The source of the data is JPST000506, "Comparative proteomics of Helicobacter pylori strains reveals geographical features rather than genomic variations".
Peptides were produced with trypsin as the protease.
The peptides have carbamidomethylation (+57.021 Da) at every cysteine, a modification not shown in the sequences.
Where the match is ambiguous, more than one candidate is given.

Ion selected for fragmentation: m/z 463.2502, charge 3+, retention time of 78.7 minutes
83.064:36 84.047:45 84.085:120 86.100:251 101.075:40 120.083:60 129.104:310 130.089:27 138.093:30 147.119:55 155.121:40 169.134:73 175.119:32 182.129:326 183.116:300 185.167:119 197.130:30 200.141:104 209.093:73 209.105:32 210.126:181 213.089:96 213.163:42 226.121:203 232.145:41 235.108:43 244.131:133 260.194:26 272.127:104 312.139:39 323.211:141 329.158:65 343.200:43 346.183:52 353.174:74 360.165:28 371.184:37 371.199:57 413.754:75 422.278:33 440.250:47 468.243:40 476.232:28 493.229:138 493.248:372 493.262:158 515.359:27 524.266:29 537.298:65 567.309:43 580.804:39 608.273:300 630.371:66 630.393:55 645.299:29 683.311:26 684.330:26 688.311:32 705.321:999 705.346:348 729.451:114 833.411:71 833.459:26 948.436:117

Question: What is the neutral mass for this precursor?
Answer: Mass (neutral) 1386.729 Da, computed as (m/z − 1.00728) × 3.

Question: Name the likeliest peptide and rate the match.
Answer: QVLVDKPDFNGR - 0.99

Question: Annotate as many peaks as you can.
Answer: y1 = 175.119; y2 = 232.145; y3 = 346.183; y4 = 493.248; y5 = 608.273; y6 = 705.321; y6^2+ = 353.174; y7 = 833.411; y8 = 948.436; y9^2+ = 524.266; y10^2+ = 580.804; y3-17 = 329.158; y4-17 = 476.232; y6-17 = 688.311; b2-18 = 210.126; b3-18 = 323.211; b4-18 = 422.278; b5-18 = 537.298; a2 = 200.141; internal VDKP = 440.250; imm. F = 120.083